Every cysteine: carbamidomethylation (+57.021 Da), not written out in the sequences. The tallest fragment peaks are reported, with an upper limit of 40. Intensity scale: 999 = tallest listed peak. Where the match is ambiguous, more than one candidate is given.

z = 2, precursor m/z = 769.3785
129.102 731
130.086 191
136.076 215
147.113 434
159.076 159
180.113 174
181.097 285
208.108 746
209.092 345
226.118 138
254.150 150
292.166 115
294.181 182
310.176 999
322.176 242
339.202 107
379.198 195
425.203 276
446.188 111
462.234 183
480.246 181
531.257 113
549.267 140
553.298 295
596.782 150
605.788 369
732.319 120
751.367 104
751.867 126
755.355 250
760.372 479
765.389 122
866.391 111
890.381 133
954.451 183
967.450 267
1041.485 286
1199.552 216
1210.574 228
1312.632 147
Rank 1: QPIGTSAQSDKDYK
Match probability: 0.99
Modified residues: none | Calculated monoisotopic mass: 1536.7420 Da | Bonds covered: 9 of 13 | Observed mass: 1536.742 Da
Interpreted peaks: 310.176 y2, 208.108 b2-H2O, 129.102 y1-H2O, 760.372 precursor-H2O²⁺, 147.113 y1, 605.788 b12-H2O²⁺, 209.092 b2-NH3, 553.298 y4, 1041.485 y9, 425.203 y3, 967.450 b10-H2O, 755.355 y6, 322.176 b3-NH3, 1210.574 b12-H2O, 1199.552 y11, 136.076 imm. Y, 379.198 b4-NH3, 130.086 y1-NH3, 954.451 y8, 480.246 b5-NH3, 159.076 int GT, 1312.632 y12, 226.118 b2, 765.389 b8-H2O, 292.166 y2-H2O, 866.391 y7-NH3, 446.188 int SDKD, 339.202 b3

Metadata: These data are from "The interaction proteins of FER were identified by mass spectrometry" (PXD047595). The sample material stems from Arabidopsis thaliana. Cleavage enzyme: trypsin. Tandem mass spectra were obtained on Q Exactive Plus by means of HCD fragmentation.